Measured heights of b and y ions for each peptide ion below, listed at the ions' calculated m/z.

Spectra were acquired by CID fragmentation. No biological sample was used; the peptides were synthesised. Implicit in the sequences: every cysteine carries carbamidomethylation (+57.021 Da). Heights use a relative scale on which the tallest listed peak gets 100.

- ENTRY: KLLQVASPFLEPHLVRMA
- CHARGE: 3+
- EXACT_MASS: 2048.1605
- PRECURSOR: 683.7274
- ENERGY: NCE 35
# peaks
355.27: 7 = b3
363.71: 21 = y6^2
377.20: 14 = y3
412.23: 93 = y7^2
476.26: 21 = y4
476.76: 7 = y8^2
582.40: 14 = b5
589.35: 43 = y5
655.36: 57 = y11^2
698.87: 21 = y12^2
726.41: 14 = y6
730.92: 14 = b13^2
734.39: 36 = y13^2
740.47: 14 = b7
783.93: 36 = y14^2
787.46: 7 = b14^2
823.46: 100 = y7
837.52: 14 = b8
847.96: 21 = y15^2
904.50: 36 = y16^2
952.50: 29 = y8
961.04: 21 = y17^2
980.56: 86 = b17^2
984.59: 21 = b9
1097.67: 7 = b10
1226.71: 36 = b11
1309.71: 7 = y11

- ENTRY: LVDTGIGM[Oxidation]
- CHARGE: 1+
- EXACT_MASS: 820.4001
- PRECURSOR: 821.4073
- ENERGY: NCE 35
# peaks
328.19: 5 = b3
336.16: 8 = y3
393.18: 16 = y4
429.23: 2 = b4
486.26: 18 = b5
494.23: 36 = y5
599.34: 100 = b6
609.25: 53 = y6
656.36: 48 = b7
708.32: 2 = y7

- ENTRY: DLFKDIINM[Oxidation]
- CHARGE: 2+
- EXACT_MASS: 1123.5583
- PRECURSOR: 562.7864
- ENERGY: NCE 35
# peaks
166.05: 5 = y1
229.12: 17 = b2
280.10: 61 = y2
376.19: 16 = b3
393.18: 26 = y3
448.73: 10 = y7^2
480.26: 4 = b8^2
504.28: 6 = b4
505.27: 1 = y8^2
506.26: 2 = y4
619.31: 2 = b5
621.29: 11 = y5
732.39: 36 = b6
749.39: 20 = y6
845.48: 100 = b7
896.45: 41 = y7
959.52: 22 = b8

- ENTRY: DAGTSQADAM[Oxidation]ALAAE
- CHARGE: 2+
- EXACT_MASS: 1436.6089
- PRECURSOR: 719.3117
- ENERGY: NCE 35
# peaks
219.10: 19 = y2
290.13: 27 = y3
345.14: 4 = b4
403.22: 8 = y4
474.26: 19 = y5
560.23: 15 = b6
621.29: 19 = y6
631.27: 31 = b7
692.33: 19 = y7
746.30: 15 = b8
807.36: 15 = y8
817.33: 15 = b9
878.39: 15 = y9
964.37: 27 = b10
1006.45: 8 = y10
1035.40: 27 = b11
1093.48: 12 = y11
1148.49: 92 = b12
1219.53: 100 = b13
1290.56: 15 = b14

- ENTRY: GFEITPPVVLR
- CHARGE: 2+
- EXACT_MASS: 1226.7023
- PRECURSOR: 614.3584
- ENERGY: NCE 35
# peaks
175.12: 1 = y1
205.10: 7 = b2
288.20: 3 = y2
334.14: 18 = b3
340.73: 5 = y6^2
387.27: 5 = y3
391.25: 1 = y7^2
447.22: 22 = b4
447.79: 7 = y8^2
486.34: 2 = y4
512.31: 7 = y9^2
548.27: 69 = b5
583.39: 6 = y5
585.85: 4 = y10^2
680.45: 100 = y6
742.38: 3 = b7
781.49: 54 = y7
841.45: 2 = b8
894.58: 15 = y8
940.51: 1 = b9
1053.60: 3 = b10

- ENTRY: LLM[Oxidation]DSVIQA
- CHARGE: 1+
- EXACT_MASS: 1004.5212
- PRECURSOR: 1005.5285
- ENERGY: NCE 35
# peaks
374.21: 3 = b3
489.24: 13 = b4
517.30: 4 = y5
576.27: 9 = b5
632.33: 8 = y6
675.34: 62 = b6
779.36: 56 = y7
788.42: 99 = b7
892.44: 2 = y8
916.48: 100 = b8

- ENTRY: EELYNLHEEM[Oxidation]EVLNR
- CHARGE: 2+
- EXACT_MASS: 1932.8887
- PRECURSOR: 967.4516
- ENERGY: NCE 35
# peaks
372.18: 6 = b3
402.25: 18 = y3
501.31: 18 = y4
586.77: 6 = y9^2
630.36: 9 = y5
643.31: 6 = y10^2
649.28: 3 = b5
700.34: 15 = y11^2
717.30: 6 = b11^2
762.37: 9 = b6
777.39: 18 = y6
781.87: 42 = y12^2
838.41: 100 = y13^2
899.43: 27 = b7
902.93: 27 = y14^2
906.43: 33 = y7
1028.47: 21 = b8
1035.48: 58 = y8
1157.51: 12 = b9
1172.54: 100 = y9
1285.62: 24 = y10
1304.55: 6 = b10
1399.66: 24 = y11
1433.59: 9 = b11
1532.66: 15 = b12
1562.73: 3 = y12
1645.74: 6 = b13
1759.78: 6 = b14

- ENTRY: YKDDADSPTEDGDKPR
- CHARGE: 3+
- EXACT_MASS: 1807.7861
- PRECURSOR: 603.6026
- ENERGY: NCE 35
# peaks
200.64: 1 = y3^2
272.17: 5 = y2
286.66: 5 = y5^2
292.17: 7 = b2
344.17: 3 = y6^2
400.27: 7 = y3
407.19: 3 = b3
459.22: 1 = y8^2
507.75: 9 = y9^2
522.22: 3 = b4
551.26: 21 = y10^2
572.32: 7 = y5
593.26: 1 = b5
644.29: 14 = y12^2
687.34: 7 = y6
701.81: 17 = y13^2
705.27: 2 = b13^2
708.28: 7 = b6
759.32: 100 = y14^2
795.32: 4 = b7
816.38: 4 = y7
817.84: 2 = b15^2
823.37: 3 = y15^2
917.43: 2 = y8
1014.49: 4 = y9
1237.49: 2 = b11
1409.53: 1 = b13

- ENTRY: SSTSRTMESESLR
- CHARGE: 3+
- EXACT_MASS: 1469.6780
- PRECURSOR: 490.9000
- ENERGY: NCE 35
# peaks
175.07: 9 = b2
288.20: 3 = y2
296.16: 9 = y5^2
360.68: 3 = y6^2
375.24: 17 = y3
376.17: 9 = b7^2
426.20: 3 = y7^2
440.70: 16 = b8^2
476.72: 3 = y8^2
504.28: 11 = y4
519.25: 3 = b5
548.73: 7 = b10^2
554.77: 7 = y9^2
591.31: 32 = y5
592.25: 13 = b11^2
598.29: 24 = y10^2
620.30: 3 = b6
648.79: 100 = b12^2
692.33: 9 = y12^2
720.35: 16 = y6
751.34: 4 = b7
880.38: 3 = b8

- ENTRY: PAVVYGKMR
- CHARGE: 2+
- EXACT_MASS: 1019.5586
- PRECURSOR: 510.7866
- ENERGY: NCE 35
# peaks
169.10: 24 = b2
175.12: 4 = y1
246.14: 3 = y4^2
268.17: 41 = b3
306.16: 5 = y2
327.67: 5 = y5^2
367.23: 15 = b4
377.21: 5 = y6^2
426.74: 50 = y7^2
434.25: 7 = y3
462.26: 16 = y8^2
491.28: 46 = y4
530.30: 7 = b5
587.32: 2 = b6
654.34: 100 = y5
715.41: 3 = b7
753.41: 72 = y6
846.45: 5 = b8
852.48: 35 = y7
923.51: 9 = y8

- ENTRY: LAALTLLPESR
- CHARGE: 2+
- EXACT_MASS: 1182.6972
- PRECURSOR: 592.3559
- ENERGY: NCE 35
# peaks
185.13: 3 = b2
256.17: 10 = b3
262.15: 3 = y2
369.25: 10 = b4
391.19: 1 = y3
464.78: 2 = y8^2
470.30: 15 = b5
488.25: 100 = y4
500.30: 3 = y9^2
583.38: 71 = b6
601.33: 52 = y5
696.47: 61 = b7
714.41: 30 = y6
815.46: 37 = y7
922.56: 2 = b9
928.55: 7 = y8
999.58: 7 = y9